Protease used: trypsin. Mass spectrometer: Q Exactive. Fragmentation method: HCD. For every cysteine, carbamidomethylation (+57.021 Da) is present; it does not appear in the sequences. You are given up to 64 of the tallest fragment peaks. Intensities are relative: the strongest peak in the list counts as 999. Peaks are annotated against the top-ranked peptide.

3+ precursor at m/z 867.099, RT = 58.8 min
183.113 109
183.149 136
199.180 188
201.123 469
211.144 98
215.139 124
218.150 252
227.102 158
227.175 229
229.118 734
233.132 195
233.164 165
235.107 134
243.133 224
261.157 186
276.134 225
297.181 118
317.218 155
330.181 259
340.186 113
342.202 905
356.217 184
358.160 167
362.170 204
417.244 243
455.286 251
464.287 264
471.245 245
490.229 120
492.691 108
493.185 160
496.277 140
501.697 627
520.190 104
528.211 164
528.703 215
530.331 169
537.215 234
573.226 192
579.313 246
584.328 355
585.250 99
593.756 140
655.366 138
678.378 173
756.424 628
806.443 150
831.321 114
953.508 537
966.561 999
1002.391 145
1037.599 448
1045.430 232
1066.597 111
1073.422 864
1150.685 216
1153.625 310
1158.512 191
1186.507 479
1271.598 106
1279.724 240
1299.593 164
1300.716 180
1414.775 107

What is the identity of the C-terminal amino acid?
Lysine (K).

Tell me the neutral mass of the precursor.
It comes to 2598.275 Da, via (m/z − 1.00728) × 3.

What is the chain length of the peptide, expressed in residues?
Its length is 24 residues.

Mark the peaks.
1073.422: b11 | 501.697: b10^2+ | 953.508: y8 | 1186.507: b12 | 201.123: y2-NH3 | 1153.625: y10 | 464.287: y4 | 218.150: y2 | 579.313: y5 | 537.215: b11^2+ | 1045.430: a11 | 227.175: internal IL | 276.134: internal FQ | 528.703: b11-NH3^2+ | 362.170: internal VDF | 573.226: b5 | 1158.512: a12 | 199.180: internal IL-CO | 678.378: y6 | 1299.593: b13 | 528.211: b11-H2O^2+ | 493.185: b10-NH3^2+ | 317.218: y3 | 806.443: y7 | 1002.391: b10 | 593.756: b12^2+ | 235.107: internal FS | 490.229: internal FQVD | 831.321: b8 | 1066.597: y9 | 492.691: b10-H2O^2+ | 1271.598: a13

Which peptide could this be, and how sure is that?
ARDDDSGNNGAILFSIFQVDFVAK
Confidence in the match: firm, 99%
Further peaks fit a co-eluting peptide: DLLIEIAPIPEIGVNK/2 at m/z 867.51, with 229.118: b2 | 261.157: y2 | 342.202: b3 | 417.244: y4 | 455.286: b4 | 530.331: y5 | 584.328: b5 | 756.424: y7 | 966.561: y9 | 1037.599: y10 | 1150.685: y11 | 1279.724: y12